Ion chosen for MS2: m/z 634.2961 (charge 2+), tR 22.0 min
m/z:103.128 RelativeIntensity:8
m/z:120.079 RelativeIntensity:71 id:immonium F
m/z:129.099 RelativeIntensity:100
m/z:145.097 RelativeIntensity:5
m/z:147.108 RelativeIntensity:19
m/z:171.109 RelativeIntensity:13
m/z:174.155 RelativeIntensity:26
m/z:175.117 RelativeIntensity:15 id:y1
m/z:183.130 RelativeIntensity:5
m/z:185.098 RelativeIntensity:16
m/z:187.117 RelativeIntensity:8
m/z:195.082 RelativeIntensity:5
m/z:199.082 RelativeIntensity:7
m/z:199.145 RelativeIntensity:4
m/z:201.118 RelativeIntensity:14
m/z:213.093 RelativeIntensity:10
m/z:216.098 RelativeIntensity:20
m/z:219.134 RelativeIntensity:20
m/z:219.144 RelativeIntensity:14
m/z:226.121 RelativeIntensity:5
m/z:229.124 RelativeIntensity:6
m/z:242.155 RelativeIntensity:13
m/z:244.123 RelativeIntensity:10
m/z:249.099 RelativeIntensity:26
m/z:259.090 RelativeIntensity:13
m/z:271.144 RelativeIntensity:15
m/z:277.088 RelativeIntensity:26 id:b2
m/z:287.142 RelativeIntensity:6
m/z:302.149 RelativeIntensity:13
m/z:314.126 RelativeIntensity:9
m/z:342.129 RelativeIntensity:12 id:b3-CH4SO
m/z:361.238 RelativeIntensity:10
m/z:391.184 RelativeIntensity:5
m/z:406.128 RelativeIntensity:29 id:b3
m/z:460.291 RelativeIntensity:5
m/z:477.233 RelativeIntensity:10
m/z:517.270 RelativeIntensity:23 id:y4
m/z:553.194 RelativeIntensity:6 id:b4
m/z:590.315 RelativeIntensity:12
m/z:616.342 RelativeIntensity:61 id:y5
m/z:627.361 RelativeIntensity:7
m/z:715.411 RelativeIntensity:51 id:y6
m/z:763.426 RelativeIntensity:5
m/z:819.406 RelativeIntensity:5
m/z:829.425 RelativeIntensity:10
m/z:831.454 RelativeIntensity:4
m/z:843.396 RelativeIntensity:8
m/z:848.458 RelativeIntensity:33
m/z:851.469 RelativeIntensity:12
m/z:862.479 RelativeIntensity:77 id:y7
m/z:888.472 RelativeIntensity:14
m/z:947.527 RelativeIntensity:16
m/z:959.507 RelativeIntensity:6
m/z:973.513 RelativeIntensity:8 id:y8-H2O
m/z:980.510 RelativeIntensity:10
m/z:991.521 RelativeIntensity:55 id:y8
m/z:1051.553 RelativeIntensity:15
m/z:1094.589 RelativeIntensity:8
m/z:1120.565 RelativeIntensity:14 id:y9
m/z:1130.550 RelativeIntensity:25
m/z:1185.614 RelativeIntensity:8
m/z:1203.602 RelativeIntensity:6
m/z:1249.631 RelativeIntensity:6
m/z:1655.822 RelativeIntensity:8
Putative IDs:
  M(+15.99)EEFVVENVR [good, 90%]
Molecular formula: C54H86N14O19S
Theoretical neutral mass: 1266.5914 Da
Precursor mass error: -10.9 ppm
Share of listed intensity explained: 41%

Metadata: Enzymatic digestion was performed using trypsin.